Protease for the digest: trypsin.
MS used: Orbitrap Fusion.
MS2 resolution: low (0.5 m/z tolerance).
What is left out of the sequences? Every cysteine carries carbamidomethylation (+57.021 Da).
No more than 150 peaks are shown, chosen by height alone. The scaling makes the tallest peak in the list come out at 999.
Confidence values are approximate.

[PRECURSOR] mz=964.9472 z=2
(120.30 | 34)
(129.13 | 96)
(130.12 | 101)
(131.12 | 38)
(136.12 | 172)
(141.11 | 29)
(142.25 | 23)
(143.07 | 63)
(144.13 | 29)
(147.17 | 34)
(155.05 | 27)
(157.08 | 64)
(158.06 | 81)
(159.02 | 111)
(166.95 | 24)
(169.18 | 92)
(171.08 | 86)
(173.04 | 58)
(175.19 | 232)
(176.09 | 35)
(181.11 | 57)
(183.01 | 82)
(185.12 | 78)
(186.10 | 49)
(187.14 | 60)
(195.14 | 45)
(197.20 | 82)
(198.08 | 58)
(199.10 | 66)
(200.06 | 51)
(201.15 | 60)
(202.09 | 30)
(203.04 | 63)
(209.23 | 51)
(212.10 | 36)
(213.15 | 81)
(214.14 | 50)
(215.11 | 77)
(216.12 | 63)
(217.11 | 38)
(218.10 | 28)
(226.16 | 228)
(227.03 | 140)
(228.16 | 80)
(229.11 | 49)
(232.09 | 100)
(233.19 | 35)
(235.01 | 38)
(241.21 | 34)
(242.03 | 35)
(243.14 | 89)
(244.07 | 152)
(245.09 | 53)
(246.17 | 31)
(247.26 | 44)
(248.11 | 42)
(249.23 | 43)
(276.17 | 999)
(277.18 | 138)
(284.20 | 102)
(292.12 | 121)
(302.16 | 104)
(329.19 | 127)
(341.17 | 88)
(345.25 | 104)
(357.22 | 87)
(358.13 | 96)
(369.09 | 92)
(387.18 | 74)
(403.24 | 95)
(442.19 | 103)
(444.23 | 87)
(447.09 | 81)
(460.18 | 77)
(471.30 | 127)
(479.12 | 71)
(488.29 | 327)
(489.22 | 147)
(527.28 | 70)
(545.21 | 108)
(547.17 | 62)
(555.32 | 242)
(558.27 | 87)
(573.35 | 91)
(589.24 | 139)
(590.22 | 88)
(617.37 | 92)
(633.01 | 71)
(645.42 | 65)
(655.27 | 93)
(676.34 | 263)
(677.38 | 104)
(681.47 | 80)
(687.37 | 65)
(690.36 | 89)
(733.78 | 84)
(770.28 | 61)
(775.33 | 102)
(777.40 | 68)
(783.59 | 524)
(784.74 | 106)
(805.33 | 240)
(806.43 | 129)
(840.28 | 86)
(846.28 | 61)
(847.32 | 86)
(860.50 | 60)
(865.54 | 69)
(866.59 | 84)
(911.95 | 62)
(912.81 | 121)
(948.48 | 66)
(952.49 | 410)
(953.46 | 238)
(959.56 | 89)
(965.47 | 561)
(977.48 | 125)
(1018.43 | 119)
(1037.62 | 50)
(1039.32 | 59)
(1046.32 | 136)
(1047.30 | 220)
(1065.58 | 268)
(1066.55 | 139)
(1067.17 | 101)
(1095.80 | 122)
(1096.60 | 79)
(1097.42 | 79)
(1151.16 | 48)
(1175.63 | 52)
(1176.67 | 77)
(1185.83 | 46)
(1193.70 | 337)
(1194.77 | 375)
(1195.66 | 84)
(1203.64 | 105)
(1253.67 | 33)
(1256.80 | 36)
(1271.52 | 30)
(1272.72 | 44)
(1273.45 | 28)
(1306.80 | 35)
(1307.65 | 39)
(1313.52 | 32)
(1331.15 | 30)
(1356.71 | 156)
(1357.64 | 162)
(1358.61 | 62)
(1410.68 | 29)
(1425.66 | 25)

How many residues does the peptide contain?
17 amino acid residues.

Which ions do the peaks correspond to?
136.12 = Y immonium; 143.07 = a2+; 171.08 = b2+; 175.19 = y1+; 276.17 = y2+; 387.18 = b4+; 444.23 = b5+; 471.30 = y4-NH3+; 488.29 = y4+; 489.22 = y4+ M+1; 545.21 = a6+; 555.32 = b6-H2O+; 573.35 = b6+; 589.24 = y5+; 676.34 = y6+; 677.38 = y6+ M+1; 805.33 = y7+; 806.43 = y7+ M+1; 847.32 = b8-NH3+; 952.49 = y8+; 953.46 = y8+ M+1; 959.56 = b9-H2O+; 977.48 = b9+; 1065.58 = y9+; 1066.55 = y9+ M+1; 1175.63 = y10-H2O+; 1176.67 = y10-NH3+; 1193.70 = y10+; 1253.67 = b11+; 1356.71 = y11+; 1357.64 = y11+ M+1

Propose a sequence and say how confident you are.
LGTDGEYQLFESTPDTR 0.99

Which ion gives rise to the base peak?
Assignment for m/z 276.17: y2+, i.e. the last 2 residues (TR), charge 1+.

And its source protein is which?
Thioesterase (MSMEI_3819, I7G3W4), residues 9 to 25.

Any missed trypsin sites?
There are none.

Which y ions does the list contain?
y1, y2, y4, y5, y6, y7, y8, y9, y10 and y11.